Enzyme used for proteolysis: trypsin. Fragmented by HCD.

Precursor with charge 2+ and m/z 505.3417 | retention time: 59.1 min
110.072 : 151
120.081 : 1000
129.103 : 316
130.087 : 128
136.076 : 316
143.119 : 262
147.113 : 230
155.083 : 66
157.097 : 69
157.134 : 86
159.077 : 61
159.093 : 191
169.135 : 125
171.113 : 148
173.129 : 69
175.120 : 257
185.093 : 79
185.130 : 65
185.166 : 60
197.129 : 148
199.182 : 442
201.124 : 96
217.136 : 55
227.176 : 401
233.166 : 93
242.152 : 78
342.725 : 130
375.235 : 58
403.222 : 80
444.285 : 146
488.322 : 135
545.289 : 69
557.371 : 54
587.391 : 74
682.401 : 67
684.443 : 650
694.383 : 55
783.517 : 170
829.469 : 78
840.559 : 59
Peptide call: LIVPVLLSR
Probability: 0.50
Other possibilities: LIVPVILSR (0.50)
Interpreted peaks for the first candidate: y(6) (684.443), a(2) (199.182), b(2) (227.176), y(1) (175.120), y(7) (783.517), y(4) (488.322), y(6)^2 (342.725), y(5) (587.391), y(3) (375.235)